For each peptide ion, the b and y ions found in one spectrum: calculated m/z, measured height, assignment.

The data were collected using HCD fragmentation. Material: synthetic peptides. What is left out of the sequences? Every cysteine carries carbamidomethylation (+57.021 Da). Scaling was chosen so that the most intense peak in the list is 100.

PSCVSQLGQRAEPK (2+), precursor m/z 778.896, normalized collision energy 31
1372.700;7 "y12"
1313.627;76 "b12"
1212.670;15 "y11"
1184.584;5 "b11"
1113.601;57 "y10"
1026.569;14 "y9"
898.510;21 "y8"
785.426;46 "y7"
772.366;7 "b7"
730.370;25 "y13²⁺"
728.405;6 "y6"
705.843;5 "b13²⁺"
686.854;20 "y12²⁺"
659.282;9 "b6"
657.317;30 "b12²⁺"
600.346;7 "y5"
592.796;4 "b11²⁺"
531.223;5 "b5"
444.245;4 "y4"
444.191;16 "b4"
345.123;26 "b3"
244.166;100 "y2"
185.092;7 "b2"
147.113;9 "y1"

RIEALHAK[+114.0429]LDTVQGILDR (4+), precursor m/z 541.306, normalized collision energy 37
1033.590;2 "b8"
901.510;1 "y8"
823.952;1 "b14²⁺"
800.462;3 "y7"
791.452;22 "b7"
731.412;5 "b12²⁺"
720.415;28 "b6"
701.394;62 "y6"
686.383;3 "y11²⁺"
681.878;22 "b11²⁺"
631.354;23 "b10²⁺"
583.356;42 "b5"
573.841;12 "b9²⁺"
573.336;100 "y5"
565.314;1 "y10²⁺"
527.290;1 "y13³⁺"
517.299;22 "b8²⁺"
516.314;15 "y4"
470.272;13 "b4"
457.925;2 "y11³⁺"
454.921;2 "b11³⁺"
403.230;44 "y3"
399.235;6 "b3"
396.230;9 "b7²⁺"
360.711;19 "b6²⁺"
290.146;15 "y2"
270.192;1 "b2"
175.119;36 "y1"

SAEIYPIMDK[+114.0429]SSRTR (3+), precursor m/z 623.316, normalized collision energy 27
890.954;4 "y14²⁺"
855.436;50 "y13²⁺"
848.470;2 "y6"
847.414;3 "b14²⁺"
790.914;49 "y12²⁺"
734.372;97 "y11²⁺"
652.841;100 "y10²⁺"
604.314;5 "y9²⁺"
564.266;3 "b5"
547.772;4 "y8²⁺"
424.738;5 "y6²⁺"
401.203;10 "b4"
288.119;28 "b3"
175.119;2 "y1"
159.076;21 "b2"

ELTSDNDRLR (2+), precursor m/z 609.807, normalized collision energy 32
1044.496;11 "b9"
976.481;12 "y8"
931.412;11 "b8"
875.433;7 "y7"
788.401;2 "y6"
775.310;5 "b7"
673.374;32 "y5"
559.331;2 "y4"
546.241;2 "b5"
545.286;52 "y9²⁺"
488.744;32 "y8²⁺"
444.304;42 "y3"
438.220;11 "y7²⁺"
394.704;8 "y6²⁺"
344.182;6 "b3"
337.191;100 "y5²⁺"
288.203;16 "y2"
243.134;24 "b2"
175.119;37 "y1"